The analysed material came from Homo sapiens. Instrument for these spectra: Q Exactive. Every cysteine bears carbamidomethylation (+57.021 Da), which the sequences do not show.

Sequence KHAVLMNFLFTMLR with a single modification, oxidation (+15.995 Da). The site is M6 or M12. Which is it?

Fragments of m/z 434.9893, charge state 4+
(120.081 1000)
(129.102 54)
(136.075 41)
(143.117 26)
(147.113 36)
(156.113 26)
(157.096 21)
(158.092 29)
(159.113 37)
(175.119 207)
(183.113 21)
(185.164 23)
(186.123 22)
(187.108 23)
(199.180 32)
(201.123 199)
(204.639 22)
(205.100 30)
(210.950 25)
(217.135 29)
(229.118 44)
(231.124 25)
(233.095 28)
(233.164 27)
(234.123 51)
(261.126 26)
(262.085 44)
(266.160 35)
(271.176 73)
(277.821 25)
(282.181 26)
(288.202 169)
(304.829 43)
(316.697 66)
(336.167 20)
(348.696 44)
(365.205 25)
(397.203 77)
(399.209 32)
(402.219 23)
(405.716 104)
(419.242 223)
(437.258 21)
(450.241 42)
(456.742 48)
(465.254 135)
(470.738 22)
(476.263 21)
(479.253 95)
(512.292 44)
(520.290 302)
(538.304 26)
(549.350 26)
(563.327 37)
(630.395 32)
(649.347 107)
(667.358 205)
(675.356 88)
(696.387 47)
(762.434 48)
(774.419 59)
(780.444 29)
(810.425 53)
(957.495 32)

The residue carrying it is M6: KHAVLM(ox)NFLFTMLR. M6, not M12, is consistent with b7²⁺ at 405.716, b8²⁺ at 479.253 and y5 at 667.358.

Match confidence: 99%
Interpreted peaks:
- 120.081: immonium F
- 158.092: y1-NH3
- 175.119: y1
- 205.100: int. TM-CO
- 233.095: int. TM
- 261.126: int. LM(ox)
- 262.085: int. M(ox)N
- 266.160: b2
- 271.176: y2-NH3
- 288.202: y2
- 348.696: b6²⁺
- 397.203: b7-NH3²⁺
- 402.219: y3-NH3
- 405.716: b7²⁺
- 419.242: y3
- 470.738: b8-NH3²⁺
- 479.253: b8²⁺
- 520.290: y4
- 549.350: b5
- 649.347: y5-H2O
- 667.358: y5
- 696.387: b6
- 762.434: y6-H2O
- 780.444: y6
- 810.425: b7
- 957.495: b8